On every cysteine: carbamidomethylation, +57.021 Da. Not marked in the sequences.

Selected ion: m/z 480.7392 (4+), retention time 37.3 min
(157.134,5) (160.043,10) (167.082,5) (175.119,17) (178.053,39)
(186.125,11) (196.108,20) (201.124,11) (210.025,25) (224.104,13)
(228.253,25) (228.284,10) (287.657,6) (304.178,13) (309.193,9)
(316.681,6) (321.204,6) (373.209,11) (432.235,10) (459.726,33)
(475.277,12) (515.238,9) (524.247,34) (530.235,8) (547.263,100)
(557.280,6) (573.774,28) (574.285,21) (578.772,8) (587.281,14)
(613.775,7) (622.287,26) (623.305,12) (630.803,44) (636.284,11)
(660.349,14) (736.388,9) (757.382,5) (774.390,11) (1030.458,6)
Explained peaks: 175.119 y1 +R, 287.657 y4(2+) +ENR, 459.726 y7(2+) +NTE, 524.247 y8(2+) +E, 573.774 y9(2+) +V, 630.803 y10(2+) +N, 304.178 b2 +RF, 432.235 b3 +Q, 547.263 b4 +D, 660.349 b5 +I, 774.390 b6 +N, 557.280 y4-NH3, 1030.458 y8-NH3, 515.238 y8-H2O(2+), 622.287 y10-NH3(2+), 530.235 b4-NH3
Suggested sequence: RFQDINVENTEENRR
Confidence: 99%
Not ruled out: n/a
Modified residues: none
Formula: C78H126N28O29
Error: +1.6 ppm
Matched intensity: 54%
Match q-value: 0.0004
Source protein: Structure-specific endonuclease subunit SLX1 homolog (DBV15_02247, A0A4S2KTV7)
Neutral mass: 1918.928 Da
Order not fixed by the main ion series: R1-F2, N9-E11, E12-R14

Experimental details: Taxonomy: Temnothorax nylanderi. The proteins were cleaved with trypsin. Acquisition details: instrument Q Exactive HF, fragmentation HCD.